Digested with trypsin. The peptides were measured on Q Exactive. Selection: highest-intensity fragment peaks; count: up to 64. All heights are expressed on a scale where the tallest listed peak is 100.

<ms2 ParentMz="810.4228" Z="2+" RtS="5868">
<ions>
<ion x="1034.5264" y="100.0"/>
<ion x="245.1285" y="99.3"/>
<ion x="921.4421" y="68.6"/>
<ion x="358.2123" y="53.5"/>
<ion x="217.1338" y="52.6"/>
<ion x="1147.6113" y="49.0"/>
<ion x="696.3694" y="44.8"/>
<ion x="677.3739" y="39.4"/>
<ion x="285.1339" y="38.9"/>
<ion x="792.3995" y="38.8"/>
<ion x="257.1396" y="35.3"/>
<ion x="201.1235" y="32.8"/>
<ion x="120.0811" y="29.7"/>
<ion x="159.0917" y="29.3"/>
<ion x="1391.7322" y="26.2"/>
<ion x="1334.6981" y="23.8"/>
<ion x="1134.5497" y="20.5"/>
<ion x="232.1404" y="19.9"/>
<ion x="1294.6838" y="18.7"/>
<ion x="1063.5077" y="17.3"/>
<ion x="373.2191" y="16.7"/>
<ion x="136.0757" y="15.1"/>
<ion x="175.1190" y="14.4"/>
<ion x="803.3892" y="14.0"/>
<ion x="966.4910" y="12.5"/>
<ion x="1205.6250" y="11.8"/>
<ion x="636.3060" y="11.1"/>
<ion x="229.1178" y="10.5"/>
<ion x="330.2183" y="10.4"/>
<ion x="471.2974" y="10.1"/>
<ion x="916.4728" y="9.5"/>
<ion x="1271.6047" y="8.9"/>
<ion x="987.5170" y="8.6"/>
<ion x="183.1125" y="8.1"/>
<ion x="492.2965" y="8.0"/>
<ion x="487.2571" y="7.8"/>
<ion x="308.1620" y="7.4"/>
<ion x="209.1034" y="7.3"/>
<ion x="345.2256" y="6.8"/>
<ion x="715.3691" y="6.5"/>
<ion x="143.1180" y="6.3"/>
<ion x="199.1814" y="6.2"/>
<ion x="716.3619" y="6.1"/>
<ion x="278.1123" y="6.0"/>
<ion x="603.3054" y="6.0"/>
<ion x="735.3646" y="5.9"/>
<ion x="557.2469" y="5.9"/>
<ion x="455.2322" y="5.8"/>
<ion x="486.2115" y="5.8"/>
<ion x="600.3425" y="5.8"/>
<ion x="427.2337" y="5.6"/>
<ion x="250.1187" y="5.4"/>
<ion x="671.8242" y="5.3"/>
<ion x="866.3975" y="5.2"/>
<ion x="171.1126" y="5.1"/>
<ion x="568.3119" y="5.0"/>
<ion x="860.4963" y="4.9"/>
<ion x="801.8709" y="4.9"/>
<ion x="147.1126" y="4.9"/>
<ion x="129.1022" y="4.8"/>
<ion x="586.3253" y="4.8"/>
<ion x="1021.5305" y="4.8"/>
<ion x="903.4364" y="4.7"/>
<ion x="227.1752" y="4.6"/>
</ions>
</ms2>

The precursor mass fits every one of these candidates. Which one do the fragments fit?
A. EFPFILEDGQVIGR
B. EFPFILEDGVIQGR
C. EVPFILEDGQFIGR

Choose C, EVPFILEDGQFIGR. b and y ions with a match: 3 for A, 2 for B and 14 for C.

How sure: secure, 99%
Interpreted peaks:
m/z 1034.5264: y9
m/z 245.1285: internal PF
m/z 921.4421: y8
m/z 358.2123: internal PFI
m/z 217.1338: internal PF-CO
m/z 1147.6113: y10
m/z 696.3694: y12++
m/z 677.3739: y6
m/z 792.3995: y7
m/z 201.1235: a2
m/z 120.0811: imm F
m/z 1391.7322: y12
m/z 232.1404: y2
m/z 1294.6838: y11
m/z 175.1190: y1
m/z 229.1178: b2
m/z 471.2974: internal PFIL
m/z 492.2965: y4
m/z 308.1620: b3-H2O
m/z 345.2256: y3
m/z 715.3691: internal PFILED
m/z 143.1180: internal IG-CO
m/z 199.1814: internal IL-CO
m/z 455.2322: b4-H2O
m/z 600.3425: internal PFILE
m/z 171.1126: internal IG
m/z 568.3119: b5-H2O
m/z 586.3253: b5
m/z 903.4364: y8-H2O
m/z 227.1752: internal IL